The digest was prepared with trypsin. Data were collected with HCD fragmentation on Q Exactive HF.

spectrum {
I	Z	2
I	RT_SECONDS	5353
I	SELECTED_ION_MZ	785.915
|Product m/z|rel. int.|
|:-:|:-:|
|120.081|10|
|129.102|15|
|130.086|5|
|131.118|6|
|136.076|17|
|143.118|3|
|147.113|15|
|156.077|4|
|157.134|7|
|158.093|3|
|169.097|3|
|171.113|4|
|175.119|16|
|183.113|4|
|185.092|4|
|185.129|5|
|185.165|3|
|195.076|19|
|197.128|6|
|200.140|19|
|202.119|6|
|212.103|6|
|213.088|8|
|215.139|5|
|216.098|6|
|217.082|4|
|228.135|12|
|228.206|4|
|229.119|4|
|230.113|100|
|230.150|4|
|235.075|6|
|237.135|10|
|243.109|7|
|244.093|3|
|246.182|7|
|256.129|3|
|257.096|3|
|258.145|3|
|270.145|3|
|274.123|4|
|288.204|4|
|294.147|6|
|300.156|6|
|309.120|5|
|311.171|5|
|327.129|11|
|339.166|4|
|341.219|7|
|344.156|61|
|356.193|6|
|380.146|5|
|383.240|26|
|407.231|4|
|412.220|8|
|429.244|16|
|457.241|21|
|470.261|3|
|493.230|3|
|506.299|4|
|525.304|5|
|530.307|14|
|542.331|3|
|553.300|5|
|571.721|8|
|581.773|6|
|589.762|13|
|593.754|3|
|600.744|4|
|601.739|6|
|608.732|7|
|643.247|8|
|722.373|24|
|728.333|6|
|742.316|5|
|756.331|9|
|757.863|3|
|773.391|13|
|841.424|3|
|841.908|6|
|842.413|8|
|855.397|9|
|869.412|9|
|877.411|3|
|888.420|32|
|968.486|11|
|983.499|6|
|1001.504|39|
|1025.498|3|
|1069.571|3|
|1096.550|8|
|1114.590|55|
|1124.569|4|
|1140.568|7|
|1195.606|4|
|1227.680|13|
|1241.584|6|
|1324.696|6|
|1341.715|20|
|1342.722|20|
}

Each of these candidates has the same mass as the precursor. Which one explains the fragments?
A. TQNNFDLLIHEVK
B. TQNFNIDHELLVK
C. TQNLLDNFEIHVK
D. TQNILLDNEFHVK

Answer: D

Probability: 99%
Fragment annotation: immonium F 120.081; y1-H2O+ 129.102; y1-NH3+ 130.086; y1+ 147.113; int. NI-CO 200.140; a2+ 202.119; b2-H2O+ 212.103; b2-NH3+ 213.088; int. NE-CO 216.098; int. NI 228.135; int. LD 229.119; b2+ 230.113; int. HV 237.135; int. QN 243.109; int. NE 244.093; y2+ 246.182; b3-NH3+ 327.129; int. NIL 341.219; b3+ 344.156; int. QNI 356.193; y3+ 383.240; a4+ 429.244; b4+ 457.241; y4+ 530.307; b5-NH3+ 553.300; y6+ 773.391; y7+ 888.420; y8-H2O+ 983.499; y8+ 1001.504; y9+ 1114.590; y10+ 1227.680; y11-NH3+ 1324.696; y11+ 1341.715; y11+ 13C 1342.722